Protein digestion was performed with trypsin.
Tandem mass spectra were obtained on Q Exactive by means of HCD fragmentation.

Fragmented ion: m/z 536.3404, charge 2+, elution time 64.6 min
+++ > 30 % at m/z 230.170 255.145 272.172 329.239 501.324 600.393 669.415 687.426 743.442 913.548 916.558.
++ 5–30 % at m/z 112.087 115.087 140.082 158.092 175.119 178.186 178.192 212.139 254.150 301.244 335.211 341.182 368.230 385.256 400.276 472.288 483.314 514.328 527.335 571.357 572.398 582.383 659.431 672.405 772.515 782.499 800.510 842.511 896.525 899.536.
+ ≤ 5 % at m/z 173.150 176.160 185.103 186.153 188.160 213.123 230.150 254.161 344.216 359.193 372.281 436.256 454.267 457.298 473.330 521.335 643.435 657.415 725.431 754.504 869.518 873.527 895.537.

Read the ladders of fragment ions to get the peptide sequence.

For precursor m/z 536.3404 and charge 2+: neutral mass 1070.666 Da.

In the y series, reading runs from the C-terminus and begins at water plus a proton (19.018):
y1 175.119: +156.101 = R
y2 272.172: +97.053 = P
y3 385.256: +113.084 = L/I
y4 472.288: +87.032 = S
y5 571.357: +99.069 = V
y6 672.405: +101.048 = T
y7 743.442: +71.037 = A
Difference between MH+ and the last y ion: 328.23 = V with the terminal +229.16

b ladder (N-terminus first), start = proton (1.007):
b1 329.239: +328.232 = V with the terminal +229.16
b2 400.276: +71.037 = A
b3 501.324: +101.048 = T
b4 600.393: +99.069 = V
b5 687.426: +87.033 = S
b6 800.510: +113.084 = L/I
Whole peptide (MH+, less water) minus the last b ion: 253.15 = perhaps P + R (order unknown)

The sequence assigned to this spectrum is (tmt)-VATVSLPR, and its computed mass is 1070.665 Da. Caveat: nothing in these steps tells L from I.

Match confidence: 99%
Marked peaks:
112.087 imm. R-NH3
158.092 y1-NH3+
175.119 y1+
230.170 whole tag
254.161 y2-H2O+
255.145 y2-NH3+
272.172 y2+
301.244 a1+
329.239 b1+
359.193 int ATVS
368.230 y3-NH3+
372.281 a2+
385.256 y3+
400.276 b2+
472.288 y4+
473.330 a3+
483.314 b3-H2O+
501.324 b3+
527.335 precursor-H2O++
571.357 y5+
572.398 a4+
582.383 b4-H2O+
600.393 b4+
659.431 a5+
669.415 b5-H2O+
672.405 y6+
687.426 b5+
725.431 y7-H2O+
743.442 y7+
772.515 a6+
782.499 b6-H2O+
800.510 b6+